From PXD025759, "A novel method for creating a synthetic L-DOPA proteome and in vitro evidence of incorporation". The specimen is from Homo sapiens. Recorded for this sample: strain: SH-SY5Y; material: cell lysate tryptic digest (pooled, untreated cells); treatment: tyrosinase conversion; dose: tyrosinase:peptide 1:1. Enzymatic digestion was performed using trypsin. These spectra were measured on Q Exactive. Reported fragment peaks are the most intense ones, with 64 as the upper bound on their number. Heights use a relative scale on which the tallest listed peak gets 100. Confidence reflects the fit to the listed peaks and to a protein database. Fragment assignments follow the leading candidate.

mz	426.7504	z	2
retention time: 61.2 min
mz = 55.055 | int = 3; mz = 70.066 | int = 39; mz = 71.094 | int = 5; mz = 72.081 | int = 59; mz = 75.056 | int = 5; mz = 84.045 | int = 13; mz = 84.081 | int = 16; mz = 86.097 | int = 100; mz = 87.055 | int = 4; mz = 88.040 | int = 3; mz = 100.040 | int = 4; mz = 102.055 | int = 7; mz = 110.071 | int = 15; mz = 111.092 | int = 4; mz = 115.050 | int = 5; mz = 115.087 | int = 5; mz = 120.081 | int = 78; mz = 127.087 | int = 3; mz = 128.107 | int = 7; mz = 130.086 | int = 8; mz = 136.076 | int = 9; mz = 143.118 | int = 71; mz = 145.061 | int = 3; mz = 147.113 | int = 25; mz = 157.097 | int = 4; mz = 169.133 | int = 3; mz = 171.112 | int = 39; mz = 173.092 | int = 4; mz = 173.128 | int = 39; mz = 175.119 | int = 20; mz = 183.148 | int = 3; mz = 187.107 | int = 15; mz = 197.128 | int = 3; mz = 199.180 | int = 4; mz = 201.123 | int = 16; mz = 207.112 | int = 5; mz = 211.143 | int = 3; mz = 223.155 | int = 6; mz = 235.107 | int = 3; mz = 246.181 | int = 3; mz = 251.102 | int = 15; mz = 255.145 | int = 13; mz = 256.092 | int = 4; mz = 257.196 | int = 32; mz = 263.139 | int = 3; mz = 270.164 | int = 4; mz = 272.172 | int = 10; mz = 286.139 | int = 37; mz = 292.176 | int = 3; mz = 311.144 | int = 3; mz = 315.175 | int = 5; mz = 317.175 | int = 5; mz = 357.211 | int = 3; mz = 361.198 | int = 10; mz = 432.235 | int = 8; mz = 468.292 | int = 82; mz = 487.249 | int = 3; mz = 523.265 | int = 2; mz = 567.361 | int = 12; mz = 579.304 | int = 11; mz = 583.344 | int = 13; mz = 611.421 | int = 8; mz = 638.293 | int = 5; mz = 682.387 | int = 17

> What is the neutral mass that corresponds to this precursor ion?
851.486 Da [(m/z − 1.00728) × 2].

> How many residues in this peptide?
A total of 8 residues.

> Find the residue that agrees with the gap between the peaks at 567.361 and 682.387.
A difference of 115.026 is observed; it matches aspartate (D), residue mass 115.027.

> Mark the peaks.
Imm-P 70.066; Imm-V 72.081; Imm-L/I 86.097; Imm-D 88.040; a2 143.118; int(VP-CO) 169.133; b2 171.112; y1 175.119; int(VP) 197.128; y2-NH3 255.145; y2 272.172; b3 286.139; y4 468.292; y5 567.361; y6 682.387

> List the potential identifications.
GIDVPVPR
Confidence: 95%

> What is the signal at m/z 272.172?
m/z: 272.172 | Ion: y2 | Description: the last 2 residues (PR), charge 1+

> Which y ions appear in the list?
y1, y2, y4, y5 and y6.